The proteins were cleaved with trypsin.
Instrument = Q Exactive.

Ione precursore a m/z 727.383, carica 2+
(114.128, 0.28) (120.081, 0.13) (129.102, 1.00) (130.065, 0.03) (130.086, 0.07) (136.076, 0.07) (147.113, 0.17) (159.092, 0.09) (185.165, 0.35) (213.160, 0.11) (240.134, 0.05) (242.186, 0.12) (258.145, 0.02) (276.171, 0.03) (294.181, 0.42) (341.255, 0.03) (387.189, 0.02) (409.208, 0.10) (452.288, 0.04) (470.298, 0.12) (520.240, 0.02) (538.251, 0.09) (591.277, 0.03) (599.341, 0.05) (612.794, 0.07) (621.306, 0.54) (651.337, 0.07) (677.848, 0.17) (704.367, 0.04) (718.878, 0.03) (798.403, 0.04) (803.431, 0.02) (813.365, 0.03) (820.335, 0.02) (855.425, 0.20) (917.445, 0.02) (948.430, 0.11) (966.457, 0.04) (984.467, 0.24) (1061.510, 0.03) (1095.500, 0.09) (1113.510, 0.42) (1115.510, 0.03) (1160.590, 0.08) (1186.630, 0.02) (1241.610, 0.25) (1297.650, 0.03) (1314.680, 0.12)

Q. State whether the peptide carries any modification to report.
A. No, nothing to report.

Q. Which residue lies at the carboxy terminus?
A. K, that is, lysine.

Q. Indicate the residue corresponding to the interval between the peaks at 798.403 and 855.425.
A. The gap equals 57.022 and corresponds to glycine (G), which has a residue mass of 57.021.

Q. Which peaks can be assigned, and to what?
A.
147.113 → y1+
294.181 → y2+
409.208 → y3+
538.251 → y4+
651.337 → y5+
798.403 → y6+
855.425 → y7+
984.467 → y8+
1113.510 → y9+
1241.610 → y10+
621.306 → y10++
677.848 → y11++
213.160 → b2+
341.255 → b3+
470.298 → b4+
599.341 → b5+
803.431 → b7+
1160.590 → b10+
129.102 → y1-H2O+
130.086 → y1-NH3+
276.171 → y2-H2O+
520.240 → y4-H2O+
966.457 → y8-H2O+
1095.500 → y9-H2O+
612.794 → y10-NH3++
452.288 → b4-H2O+
185.165 → a2+
240.134 → int KE-H2O
242.186 → int LK
258.145 → int KE
387.189 → int KEE
120.081 → Imm-F

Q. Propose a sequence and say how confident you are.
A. VLKEEGFIEDFK
Match confidence: firm

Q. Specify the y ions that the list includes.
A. y1, y2, y3, y4, y5, y6, y7, y8, y9, y10 and y11.

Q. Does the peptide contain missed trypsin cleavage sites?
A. Yes, 1: after K3.